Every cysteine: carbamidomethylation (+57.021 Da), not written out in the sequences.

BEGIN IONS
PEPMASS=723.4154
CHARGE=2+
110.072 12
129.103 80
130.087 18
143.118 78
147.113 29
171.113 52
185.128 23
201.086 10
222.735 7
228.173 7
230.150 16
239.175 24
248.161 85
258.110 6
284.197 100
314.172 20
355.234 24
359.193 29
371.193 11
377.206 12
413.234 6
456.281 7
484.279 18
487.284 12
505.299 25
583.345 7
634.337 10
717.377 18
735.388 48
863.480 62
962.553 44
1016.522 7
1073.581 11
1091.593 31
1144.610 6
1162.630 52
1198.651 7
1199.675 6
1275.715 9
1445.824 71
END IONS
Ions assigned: 147.113 y1, 248.161 y2, 377.206 y3, 505.299 y4, 634.337 y5, 735.388 y6, 863.480 y7, 962.553 y8, 1091.593 y9, 1162.630 y10, 1275.715 y11, 171.113 b2, 284.197 b3, 355.234 b4, 484.279 b5, 583.345 b6, 129.103 y1-18, 130.087 y1-17, 230.150 y2-18, 359.193 y3-18, 487.284 y4-18, 717.377 y6-18, 1073.581 y9-18, 1144.610 y10-18, 143.118 a2, 456.281 a5, 1445.824 precursor, 185.128 internal LA, 201.086 internal AE, 228.173 internal VK, 314.172 internal LAE
Interpretation: GLLAEVKTEKETK (0.99)
Chemical formula: C63H112N16O22
Theoretical neutral mass: 1444.8137 Da
Mass error: +1.8 ppm
Matched intensity: 92%
Protein: HpcH/HpaI aldolase/citrate lyase domain-containing protein (BJF96_g15, A0A2J8CHM9)
Organism: Verticillium dahliae
Order taken from the database: G1-L2

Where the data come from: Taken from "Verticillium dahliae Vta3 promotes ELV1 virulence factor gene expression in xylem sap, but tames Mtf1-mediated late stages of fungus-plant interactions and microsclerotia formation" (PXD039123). Sample organism: Verticillium dahliae JR2. Sample conditions: strain: JR2; material: mycelium; medium: potato dextrose medium; time: 5 days growth; extract: GFP-Trap pull-down eluate. enzyme=trypsin. Run on Q Exactive HF. The software merged each recognised isotope cluster into one peak at charge 1.